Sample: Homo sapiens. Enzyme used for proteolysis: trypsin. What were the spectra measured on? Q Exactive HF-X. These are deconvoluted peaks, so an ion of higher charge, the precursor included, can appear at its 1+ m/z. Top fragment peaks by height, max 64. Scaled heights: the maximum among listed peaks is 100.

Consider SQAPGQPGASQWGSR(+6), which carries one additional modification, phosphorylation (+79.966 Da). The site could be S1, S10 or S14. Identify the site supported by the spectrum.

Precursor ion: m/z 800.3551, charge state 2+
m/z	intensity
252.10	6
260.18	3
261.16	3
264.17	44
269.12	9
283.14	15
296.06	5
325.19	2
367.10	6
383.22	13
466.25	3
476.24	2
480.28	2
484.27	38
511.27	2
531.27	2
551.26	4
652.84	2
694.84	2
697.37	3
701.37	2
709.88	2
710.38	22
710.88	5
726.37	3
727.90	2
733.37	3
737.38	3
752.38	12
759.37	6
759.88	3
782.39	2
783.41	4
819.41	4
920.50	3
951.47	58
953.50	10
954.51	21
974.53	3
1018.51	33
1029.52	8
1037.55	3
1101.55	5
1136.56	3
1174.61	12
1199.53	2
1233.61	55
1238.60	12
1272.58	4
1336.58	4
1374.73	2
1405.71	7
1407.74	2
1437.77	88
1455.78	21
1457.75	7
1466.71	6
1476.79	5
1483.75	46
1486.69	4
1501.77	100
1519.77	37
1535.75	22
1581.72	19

Site = S1; peptide = S(ph)QAPGQPGASQWGSR(+6). Fits S1, not S10: b3 at 367.10, y9 at 951.47 and y12 at 1233.61. Agreement with b3 at 367.10, y9 at 951.47 and y12 at 1233.61 is found for S1 but not for S14.

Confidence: 0.99
Ion assignments: 269.12: b3-H3PO4; 296.06: b2; 325.19: y3; 367.10: b3; 476.24: y9++; 511.27: y4; 531.27: y10-H2O++; 551.26: b6-H3PO4; 652.84: y13++; 726.37: y6; 951.47: y9; 1136.56: y11; 1233.61: y12